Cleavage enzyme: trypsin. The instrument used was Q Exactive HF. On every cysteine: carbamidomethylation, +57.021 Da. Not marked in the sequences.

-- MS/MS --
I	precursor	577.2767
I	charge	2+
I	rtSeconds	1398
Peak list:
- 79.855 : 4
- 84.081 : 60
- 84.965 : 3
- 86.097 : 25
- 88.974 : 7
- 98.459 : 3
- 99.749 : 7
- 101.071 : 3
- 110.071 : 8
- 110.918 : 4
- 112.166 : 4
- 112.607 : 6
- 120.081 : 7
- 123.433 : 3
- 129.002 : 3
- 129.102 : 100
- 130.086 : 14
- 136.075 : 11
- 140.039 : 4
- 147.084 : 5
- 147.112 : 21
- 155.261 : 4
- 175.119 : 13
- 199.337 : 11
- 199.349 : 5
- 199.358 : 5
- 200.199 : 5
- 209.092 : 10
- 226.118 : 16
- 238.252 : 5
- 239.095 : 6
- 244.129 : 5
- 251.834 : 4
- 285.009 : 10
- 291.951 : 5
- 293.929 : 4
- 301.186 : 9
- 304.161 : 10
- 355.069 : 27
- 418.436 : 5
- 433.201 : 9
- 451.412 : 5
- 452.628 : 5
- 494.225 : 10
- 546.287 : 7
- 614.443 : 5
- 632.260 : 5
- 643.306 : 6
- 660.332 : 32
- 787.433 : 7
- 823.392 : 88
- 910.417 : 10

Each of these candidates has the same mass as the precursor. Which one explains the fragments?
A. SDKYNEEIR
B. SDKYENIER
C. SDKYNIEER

C, sequence SDKYNIEER. Counting the matched b and y ions gives 5 for A, 5 for B and 7 for C.

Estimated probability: 0.99
Peak identities: [(175.119, "y1"), (304.161, "y2"), (433.201, "y3"), (546.287, "y4"), (660.332, "y5"), (823.392, "y6"), (494.225, "b4"), (643.306, "y5-NH3"), (84.081, "immonium K-NH3"), (86.097, "immonium L/I"), (136.075, "immonium Y")]